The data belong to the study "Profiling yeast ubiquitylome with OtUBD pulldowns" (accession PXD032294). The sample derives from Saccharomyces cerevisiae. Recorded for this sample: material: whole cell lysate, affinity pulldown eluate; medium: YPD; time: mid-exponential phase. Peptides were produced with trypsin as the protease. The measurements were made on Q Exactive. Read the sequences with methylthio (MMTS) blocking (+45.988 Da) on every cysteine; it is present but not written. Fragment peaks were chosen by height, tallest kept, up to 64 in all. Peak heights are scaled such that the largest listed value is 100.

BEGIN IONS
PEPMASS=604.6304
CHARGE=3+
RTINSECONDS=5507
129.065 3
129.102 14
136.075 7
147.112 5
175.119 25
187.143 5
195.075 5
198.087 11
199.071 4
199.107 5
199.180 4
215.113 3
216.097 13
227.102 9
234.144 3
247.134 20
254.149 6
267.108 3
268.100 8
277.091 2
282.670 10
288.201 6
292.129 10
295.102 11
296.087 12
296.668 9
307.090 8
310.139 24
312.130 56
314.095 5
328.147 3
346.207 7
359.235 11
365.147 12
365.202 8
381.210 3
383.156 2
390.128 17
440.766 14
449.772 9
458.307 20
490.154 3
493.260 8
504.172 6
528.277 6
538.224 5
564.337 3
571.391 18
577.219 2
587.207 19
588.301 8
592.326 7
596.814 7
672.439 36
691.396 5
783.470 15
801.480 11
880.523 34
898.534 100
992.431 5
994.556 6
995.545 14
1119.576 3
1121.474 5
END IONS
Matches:
1) RAHQVVEDGYEFFSK - strong, 90%
Mods: none
Molecular formula: C82H118N22O25
Theoretical neutral mass: 1810.8638 Da
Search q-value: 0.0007
Protein's organism: Saccharomyces cerevisiae
Precursor neutral mass: 1810.869 Da
Cleavage: one end was not made by the enzyme
Order not shown by the fragments: R1-H3, D8-E11
Matched peaks:
129.102,y1-H2O
136.075,Imm-Y
147.112,y1
234.144,y2
247.134,b4++
296.668,b5++
365.202,b3
381.210,y3
493.260,b4
528.277,y4
564.337,a5
592.326,b5
691.396,b6
992.431,y8
1121.474,y9